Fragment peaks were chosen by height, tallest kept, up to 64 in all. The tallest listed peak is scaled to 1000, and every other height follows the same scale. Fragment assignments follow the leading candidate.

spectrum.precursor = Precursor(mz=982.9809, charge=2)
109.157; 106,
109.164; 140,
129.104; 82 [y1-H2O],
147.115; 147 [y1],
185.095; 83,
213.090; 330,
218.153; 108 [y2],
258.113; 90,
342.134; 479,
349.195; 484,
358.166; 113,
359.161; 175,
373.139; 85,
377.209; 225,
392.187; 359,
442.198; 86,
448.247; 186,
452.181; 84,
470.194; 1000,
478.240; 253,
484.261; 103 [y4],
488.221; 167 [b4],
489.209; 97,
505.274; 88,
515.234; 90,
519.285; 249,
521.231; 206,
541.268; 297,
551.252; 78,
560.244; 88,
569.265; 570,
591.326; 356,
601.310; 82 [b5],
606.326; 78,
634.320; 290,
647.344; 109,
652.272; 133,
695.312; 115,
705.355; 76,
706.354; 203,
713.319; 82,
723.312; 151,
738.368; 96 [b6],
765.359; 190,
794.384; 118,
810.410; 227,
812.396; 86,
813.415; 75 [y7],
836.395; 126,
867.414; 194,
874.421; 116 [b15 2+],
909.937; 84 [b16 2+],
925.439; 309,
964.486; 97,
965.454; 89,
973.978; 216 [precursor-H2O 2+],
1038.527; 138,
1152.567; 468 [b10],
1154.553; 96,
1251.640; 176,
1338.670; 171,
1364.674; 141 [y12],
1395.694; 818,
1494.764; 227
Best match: PFNEIHNSNVSLEHEAK (prob. 70%)
Observed mass: 1963.947 Da

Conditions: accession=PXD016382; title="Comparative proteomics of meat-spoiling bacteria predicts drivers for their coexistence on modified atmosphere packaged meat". Protease: trypsin. Spectra were acquired by HCD fragmentation; the instrument was Q Exactive HF-X.